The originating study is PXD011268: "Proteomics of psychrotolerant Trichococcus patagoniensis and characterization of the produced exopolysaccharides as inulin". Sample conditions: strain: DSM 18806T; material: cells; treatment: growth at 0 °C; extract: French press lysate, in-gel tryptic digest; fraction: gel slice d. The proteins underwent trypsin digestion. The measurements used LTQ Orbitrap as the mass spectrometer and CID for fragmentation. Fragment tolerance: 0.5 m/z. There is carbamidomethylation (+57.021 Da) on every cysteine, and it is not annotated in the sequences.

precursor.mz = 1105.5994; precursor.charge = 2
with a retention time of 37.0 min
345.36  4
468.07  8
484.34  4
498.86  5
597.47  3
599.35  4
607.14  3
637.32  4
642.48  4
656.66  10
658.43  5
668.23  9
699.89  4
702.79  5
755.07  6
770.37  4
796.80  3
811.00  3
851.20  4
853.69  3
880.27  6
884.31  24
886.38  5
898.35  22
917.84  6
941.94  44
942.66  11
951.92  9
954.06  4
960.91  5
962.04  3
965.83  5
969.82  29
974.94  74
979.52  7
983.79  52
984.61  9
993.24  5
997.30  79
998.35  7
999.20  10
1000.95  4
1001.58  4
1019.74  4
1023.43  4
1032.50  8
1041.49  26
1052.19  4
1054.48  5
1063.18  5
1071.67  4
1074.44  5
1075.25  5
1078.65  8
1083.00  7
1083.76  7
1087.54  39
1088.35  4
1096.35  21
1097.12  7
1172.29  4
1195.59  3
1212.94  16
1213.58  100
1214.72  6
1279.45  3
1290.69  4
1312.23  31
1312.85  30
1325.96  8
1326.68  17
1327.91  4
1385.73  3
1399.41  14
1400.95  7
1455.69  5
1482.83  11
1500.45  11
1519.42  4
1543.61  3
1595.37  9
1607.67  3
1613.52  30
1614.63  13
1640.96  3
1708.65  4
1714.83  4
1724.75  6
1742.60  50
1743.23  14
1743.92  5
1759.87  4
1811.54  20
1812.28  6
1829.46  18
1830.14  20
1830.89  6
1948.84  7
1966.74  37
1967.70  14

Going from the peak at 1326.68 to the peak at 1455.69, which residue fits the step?
Subtraction gives 129.01, which matches the residue mass of glutamate (E) (129.04).

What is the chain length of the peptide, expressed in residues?
20 residues in total.

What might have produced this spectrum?
1. VLDRLASELTDVSTIESHPK, 99%

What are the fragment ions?
468.07 [y4], 656.66 [b12++], 668.23 [b6], 755.07 [b7], 880.27 [y8-H2O], 884.31 [b8], 898.35 [y8], 941.94 [y17++], 974.94 [b18-H2O++], 983.79 [b18++], 997.30 [y9 or b9], 999.20 [y18++], 1096.35 [p-H2O++], 1213.58 [y11], 1214.72 [y11 M+1], 1312.23 [b12], 1326.68 [y12], 1399.41 [b13], 1455.69 [y13], 1500.45 [b14], 1613.52 [y15 or b15], 1708.65 [y16-H2O], 1724.75 [b16-H2O], 1742.60 [b16], 1811.54 [b17-H2O], 1829.46 [b17], 1948.84 [b18-H2O], 1966.74 [b18], 1967.70 [b18 M+1]

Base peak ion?
The peak at m/z 1213.58 belongs to y11, i.e. the last 11 residues (TDVSTIESHPK), charge 1+.